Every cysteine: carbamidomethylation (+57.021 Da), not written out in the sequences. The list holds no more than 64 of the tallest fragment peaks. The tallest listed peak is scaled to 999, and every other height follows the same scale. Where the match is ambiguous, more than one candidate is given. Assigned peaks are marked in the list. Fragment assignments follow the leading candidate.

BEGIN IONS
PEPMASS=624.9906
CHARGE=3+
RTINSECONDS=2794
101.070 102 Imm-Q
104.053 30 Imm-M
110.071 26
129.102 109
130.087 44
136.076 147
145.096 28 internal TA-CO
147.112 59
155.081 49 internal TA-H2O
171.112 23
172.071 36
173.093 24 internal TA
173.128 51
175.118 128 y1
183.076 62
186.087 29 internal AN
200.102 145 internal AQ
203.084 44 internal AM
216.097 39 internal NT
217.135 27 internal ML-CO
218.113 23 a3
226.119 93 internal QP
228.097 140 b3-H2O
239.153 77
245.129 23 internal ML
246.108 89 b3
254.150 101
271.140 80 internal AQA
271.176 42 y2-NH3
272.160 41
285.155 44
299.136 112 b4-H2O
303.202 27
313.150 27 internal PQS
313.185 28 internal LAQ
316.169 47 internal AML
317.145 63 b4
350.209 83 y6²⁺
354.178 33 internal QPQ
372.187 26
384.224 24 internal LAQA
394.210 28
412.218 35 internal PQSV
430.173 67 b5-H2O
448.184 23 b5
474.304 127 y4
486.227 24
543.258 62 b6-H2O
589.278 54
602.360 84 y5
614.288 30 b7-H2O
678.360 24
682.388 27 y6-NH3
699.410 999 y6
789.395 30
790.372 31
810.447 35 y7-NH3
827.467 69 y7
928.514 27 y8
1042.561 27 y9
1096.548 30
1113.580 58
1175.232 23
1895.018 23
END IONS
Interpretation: SGTAMLAQANTQPQSVIR
Match confidence: 0.99
Could also be: none in contention
Precursor mass error: -1.3 ppm; Bonds covered: 10 of 17; Observed mass: 1871.950 Da; Termini: one end was not made by the enzyme

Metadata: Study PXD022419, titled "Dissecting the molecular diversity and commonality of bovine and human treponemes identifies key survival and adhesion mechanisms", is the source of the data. Comparative genomics of bovine digital dermatitis treponemes, human treponemes and a bovine gastrointestinal treponeme, supported by shotgun proteomics of the sequenced strains grown in routine culture. Proteomes were used to confirm expression of genes unique to bovine strains, such as the phosphate utilisation cluster and the mannuronic acid sugar pathway. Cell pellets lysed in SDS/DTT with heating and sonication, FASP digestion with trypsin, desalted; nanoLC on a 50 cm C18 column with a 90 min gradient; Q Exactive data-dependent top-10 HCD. Protein digestion was performed with trypsin. Acquired on Q Exactive.